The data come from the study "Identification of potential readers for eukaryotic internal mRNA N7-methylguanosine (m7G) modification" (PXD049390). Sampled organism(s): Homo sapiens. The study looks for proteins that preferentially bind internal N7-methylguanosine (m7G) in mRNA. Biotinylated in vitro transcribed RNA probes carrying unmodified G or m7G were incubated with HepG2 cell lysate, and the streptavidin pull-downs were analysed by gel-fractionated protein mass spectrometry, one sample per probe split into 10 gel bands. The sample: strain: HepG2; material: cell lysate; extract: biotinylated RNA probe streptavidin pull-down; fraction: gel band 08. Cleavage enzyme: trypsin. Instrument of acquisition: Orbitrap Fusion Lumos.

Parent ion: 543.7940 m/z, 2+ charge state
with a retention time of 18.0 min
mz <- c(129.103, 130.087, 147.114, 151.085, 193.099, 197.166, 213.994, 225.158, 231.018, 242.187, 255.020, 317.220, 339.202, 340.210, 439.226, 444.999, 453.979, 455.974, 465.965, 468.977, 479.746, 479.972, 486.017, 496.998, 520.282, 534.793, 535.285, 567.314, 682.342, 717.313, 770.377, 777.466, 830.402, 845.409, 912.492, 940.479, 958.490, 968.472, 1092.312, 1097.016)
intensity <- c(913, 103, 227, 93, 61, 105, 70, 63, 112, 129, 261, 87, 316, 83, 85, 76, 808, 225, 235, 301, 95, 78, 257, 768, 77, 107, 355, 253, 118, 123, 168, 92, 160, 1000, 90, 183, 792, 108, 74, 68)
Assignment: KLYDIDVAK with a sodium ion in place of a proton (+21.982 Da) (unlocalised) - 90%
Taxon: Homo sapiens | Neutral mass: 1085.573 Da
What each peak is: 845.409 is y7; 129.103 is y1-H2O; 958.490 is y8; 535.285 is precursor-NH3²⁺; 567.314 is y5; 147.114 is y1; 940.479 is b8; 770.377 is b6; 242.187 is b2; 682.342 is y6; 534.793 is precursor-H2O²⁺; 130.087 is y1-NH3; 479.746 is y8²⁺; 317.220 is y3; 520.282 is b4; 225.158 is b2-NH3